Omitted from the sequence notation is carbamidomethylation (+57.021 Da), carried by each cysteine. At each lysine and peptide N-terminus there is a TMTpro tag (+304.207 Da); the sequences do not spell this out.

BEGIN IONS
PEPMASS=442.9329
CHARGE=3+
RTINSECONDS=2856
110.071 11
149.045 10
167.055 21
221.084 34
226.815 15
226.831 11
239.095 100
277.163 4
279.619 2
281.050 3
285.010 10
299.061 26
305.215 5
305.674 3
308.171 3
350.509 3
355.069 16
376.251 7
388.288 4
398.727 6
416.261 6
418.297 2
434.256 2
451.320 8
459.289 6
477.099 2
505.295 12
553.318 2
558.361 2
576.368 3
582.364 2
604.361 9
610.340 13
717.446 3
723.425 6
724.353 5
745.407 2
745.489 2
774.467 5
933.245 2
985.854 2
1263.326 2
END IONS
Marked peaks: y3 +IQR at 416.261; y4 +H at 553.318; y4^2+ at 277.163; y5 +G at 610.340; y5^2+ at 305.674; y6 +L at 723.425; b1 +A at 376.251; b2 +T[+27.9949] at 505.295; b3 +V at 604.361; b4 +L at 717.446; b5 +G at 774.467; a3 at 576.368; internal LGH at 308.171; H immonium at 110.071; tag ion at 305.215
Top hit: AT[+27.9949]VLGHIQR [90%]
Modified residues: formylation on T2
Formula: C52[13C]7H100N16[15N]2O16
Intensity explained: 24%
Neutral mass: 1325.777 Da

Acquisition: Proteins were subjected to digestion with trypsin. The mass spectrometer used for acquisition was Orbitrap Fusion Lumos.